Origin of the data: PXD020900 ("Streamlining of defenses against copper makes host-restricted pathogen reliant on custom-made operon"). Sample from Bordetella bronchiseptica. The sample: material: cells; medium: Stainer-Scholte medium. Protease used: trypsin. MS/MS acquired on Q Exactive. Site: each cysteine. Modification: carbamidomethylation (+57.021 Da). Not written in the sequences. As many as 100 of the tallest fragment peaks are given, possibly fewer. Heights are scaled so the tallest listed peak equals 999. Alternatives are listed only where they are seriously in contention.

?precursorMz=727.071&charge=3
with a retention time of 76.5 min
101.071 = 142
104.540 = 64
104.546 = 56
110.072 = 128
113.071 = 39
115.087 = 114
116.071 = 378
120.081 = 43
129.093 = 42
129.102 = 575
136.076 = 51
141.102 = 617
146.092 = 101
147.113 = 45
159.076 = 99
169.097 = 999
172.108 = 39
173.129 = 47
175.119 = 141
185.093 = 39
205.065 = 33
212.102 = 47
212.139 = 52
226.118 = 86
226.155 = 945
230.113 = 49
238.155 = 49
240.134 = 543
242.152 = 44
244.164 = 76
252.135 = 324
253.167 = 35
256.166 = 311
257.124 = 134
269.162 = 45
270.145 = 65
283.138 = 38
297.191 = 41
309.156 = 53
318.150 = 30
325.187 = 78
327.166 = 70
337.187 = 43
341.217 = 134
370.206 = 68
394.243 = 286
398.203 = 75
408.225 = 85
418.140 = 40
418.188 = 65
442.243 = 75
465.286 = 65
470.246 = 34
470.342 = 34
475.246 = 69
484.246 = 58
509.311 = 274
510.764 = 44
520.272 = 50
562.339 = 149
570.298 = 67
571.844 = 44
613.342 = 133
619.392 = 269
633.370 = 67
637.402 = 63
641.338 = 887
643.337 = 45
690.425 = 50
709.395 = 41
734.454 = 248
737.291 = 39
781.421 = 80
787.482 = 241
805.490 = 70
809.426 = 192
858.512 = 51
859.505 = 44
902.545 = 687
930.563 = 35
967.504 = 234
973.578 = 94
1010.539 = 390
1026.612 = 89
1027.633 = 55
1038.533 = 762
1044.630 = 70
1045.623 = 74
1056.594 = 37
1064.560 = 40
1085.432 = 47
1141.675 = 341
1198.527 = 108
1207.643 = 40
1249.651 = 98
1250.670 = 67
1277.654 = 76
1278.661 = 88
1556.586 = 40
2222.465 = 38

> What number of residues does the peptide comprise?
24 amino acid residues.

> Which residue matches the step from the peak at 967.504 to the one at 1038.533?
The spacing of 71.029 matches alanine (A), whose residue mass is 71.037.

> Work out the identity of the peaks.
y1 +P = 116.071; y2 +K = 244.164; y3 +P = 341.217; y5 +PA = 509.311; y6 +K = 637.402; y7 +P = 734.454; y8 +A = 805.490; y9 +P = 902.545; y10 +A = 973.578; y11 +A = 1044.630; y12 +P = 1141.675; b4 = 442.243; b6 +AG = 570.298; b7 +A = 641.338; b9 +PA = 809.426; b11 +TG = 967.504; b11^2 = 484.246; b12 +A = 1038.533; b15 +PAA = 1277.654; y2-H2O = 226.155; y4-H2O = 394.243; b2-NH3 = 253.167; b11-H2O^2 = 475.246; b12-H2O^2 = 510.764; a7 = 613.342; a12 = 1010.539; internal-ATG-H2O = 212.102; internal-GAP = 226.118; internal-ATG = 230.113; internal-APA = 240.134; internal-PAT-H2O = 252.135; internal-PAT = 270.145; internal-APK = 297.191; internal-PATG = 327.166; internal-PAAP = 337.187; internal-PATGA = 398.203; internal-PAAPA = 408.225; internal-PKPAPK = 619.392; b15 isotope = 1278.661

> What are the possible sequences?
{"IRGDAGAPATGAPAAPAPKPAPKP": "99%"}

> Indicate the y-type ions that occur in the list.
y1, y2, y3, y5, y6, y7, y8, y9, y10, y11 and y12.

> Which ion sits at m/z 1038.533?
Peak m/z 1038.533 -> b12: the first 12 residues (IRGDAGAPATGA), charge 1+.

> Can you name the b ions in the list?
b4, b6, b7, b9, b11, b12 and b15.

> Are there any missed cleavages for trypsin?
1 found, after R2.